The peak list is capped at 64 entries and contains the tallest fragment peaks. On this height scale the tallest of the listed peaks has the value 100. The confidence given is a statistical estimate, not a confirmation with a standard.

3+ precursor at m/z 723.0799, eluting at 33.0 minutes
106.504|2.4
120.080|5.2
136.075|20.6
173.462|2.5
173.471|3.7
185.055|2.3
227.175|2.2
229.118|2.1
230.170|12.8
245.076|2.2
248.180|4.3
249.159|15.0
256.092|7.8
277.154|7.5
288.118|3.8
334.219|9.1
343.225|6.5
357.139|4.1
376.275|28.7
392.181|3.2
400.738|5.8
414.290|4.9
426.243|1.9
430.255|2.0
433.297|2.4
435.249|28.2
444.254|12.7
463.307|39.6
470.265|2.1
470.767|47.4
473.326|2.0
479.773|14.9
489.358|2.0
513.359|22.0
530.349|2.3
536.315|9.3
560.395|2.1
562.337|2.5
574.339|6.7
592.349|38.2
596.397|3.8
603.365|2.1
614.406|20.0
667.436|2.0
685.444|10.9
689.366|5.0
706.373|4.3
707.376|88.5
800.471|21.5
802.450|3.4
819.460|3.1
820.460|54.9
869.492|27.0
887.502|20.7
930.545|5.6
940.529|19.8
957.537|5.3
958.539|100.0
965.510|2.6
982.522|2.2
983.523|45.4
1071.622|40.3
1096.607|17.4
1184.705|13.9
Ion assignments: 376.275 is y1 +K(tmt) | 463.307 is y2 +S | 592.349 is y3 +E | 707.376 is y4 +D | 820.460 is y5 +I | 983.523 is y6 +Y | 1096.607 is y7 +L | 414.290 is b2 +(tmt)-AL | 513.359 is b3 +V | 614.406 is b4 +T | 685.444 is b5 +A | 800.471 is b6 +D | 887.502 is b7 +S | 958.539 is b8 +A | 1071.622 is b9 +I | 1184.705 is b10 +L | 574.339 is y3-H2O | 689.366 is y4-H2O | 802.450 is y5-H2O | 965.510 is y6-H2O | 596.397 is b4-H2O | 667.436 is b5-H2O | 869.492 is b7-H2O | 940.529 is b8-H2O | 930.545 is a8 | 227.175 is internal IL | 229.118 is internal ID | 245.076 is internal DE | 249.159 is internal LY-CO | 277.154 is internal LY | 288.118 is internal TAD | 392.181 is internal YID | 136.075 is imm(Y) | 230.170 is whole tag
Leading candidate: (tmt)-ALVTADSAILYIDESK(tmt)
Confidence: 0.99
Monoisotopic mass: 2166.2189 Da | Matched intensity: 78% | From protein: Probable Xaa-Pro aminopeptidase P (CTHT_0022480, G0S4E0) | Protein positions: 322-337 | Organism: Chaetomium thermophilum | Observed mass: 2166.218 Da | Stretches of unproven order: A1-L2

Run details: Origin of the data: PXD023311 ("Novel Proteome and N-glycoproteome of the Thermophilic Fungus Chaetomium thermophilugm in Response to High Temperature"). Sample species: Thermochaetoides thermophila. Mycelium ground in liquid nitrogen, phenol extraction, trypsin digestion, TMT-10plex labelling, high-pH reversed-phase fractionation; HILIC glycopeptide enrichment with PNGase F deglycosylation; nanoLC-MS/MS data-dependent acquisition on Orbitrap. Protein digestion was performed with trypsin. Instrument used: Q Exactive Plus. Fragmentation used: HCD.